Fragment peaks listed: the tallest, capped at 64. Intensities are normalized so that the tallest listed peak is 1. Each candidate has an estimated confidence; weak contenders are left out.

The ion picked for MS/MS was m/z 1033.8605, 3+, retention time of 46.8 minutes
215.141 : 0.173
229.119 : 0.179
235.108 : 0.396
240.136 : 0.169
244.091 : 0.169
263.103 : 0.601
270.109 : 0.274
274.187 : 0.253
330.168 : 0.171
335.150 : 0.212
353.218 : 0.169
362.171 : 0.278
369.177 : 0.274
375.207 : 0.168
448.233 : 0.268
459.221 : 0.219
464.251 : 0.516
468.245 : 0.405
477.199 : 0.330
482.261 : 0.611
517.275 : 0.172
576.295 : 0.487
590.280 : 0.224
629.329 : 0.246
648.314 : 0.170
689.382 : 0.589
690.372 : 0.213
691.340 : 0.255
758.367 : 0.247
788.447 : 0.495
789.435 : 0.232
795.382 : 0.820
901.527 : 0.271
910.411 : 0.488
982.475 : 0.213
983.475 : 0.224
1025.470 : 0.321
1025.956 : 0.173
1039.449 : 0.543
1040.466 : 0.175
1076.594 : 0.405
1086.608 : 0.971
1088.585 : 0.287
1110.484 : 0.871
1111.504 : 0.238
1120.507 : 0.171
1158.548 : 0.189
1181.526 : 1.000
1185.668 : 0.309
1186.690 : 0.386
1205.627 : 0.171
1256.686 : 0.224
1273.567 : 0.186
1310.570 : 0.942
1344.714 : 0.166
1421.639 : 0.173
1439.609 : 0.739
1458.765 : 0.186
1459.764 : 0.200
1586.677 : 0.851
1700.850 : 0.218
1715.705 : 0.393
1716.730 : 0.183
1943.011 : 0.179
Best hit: DFVDLTPGDVVIQNGAN(+0.98)SAVGQLVIQLC(+57.02)R (0.45); DFVDLTPGDVVIQN(+0.98)GANSAVGQLVIQLC(+57.02)R (0.35); DFVDLTPGDVVIQ(+0.98)NGANSAVGQLVIQLC(+57.02)R (0.05); something else (0.15)
These differ only in where the modification sits.
Source protein: Enoyl-[acyl-carrier-protein] reductase, mitochondrial (M513_04024, A0A085NSU2)
Species: Trichuris suis
Identified fragments (best match): 335.150 -> y2 | 448.233 -> y3 | 576.295 -> y4 | 689.382 -> y5 | 788.447 -> y6 | 901.527 -> y7 | 1086.608 -> y9 | 1185.668 -> y10 | 1458.765 -> y13 | 1700.850 -> y16 | 263.103 -> b2 | 362.171 -> b3 | 477.199 -> b4 | 590.280 -> b5 | 691.340 -> b6 | 1158.548 -> b11 | 235.108 -> a2 | 244.091 -> int(GAN(+0.98)) | 270.109 -> int(PGD) | 330.168 -> int(DLT) | 369.177 -> int(PGDV) | 468.245 -> int(PGDVV) | 1459.764 -> y13 isotope

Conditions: Organism of origin: Trichuris suis. The protein sample was treated with trypsin for digestion. Mass spectrometer: Q Exactive.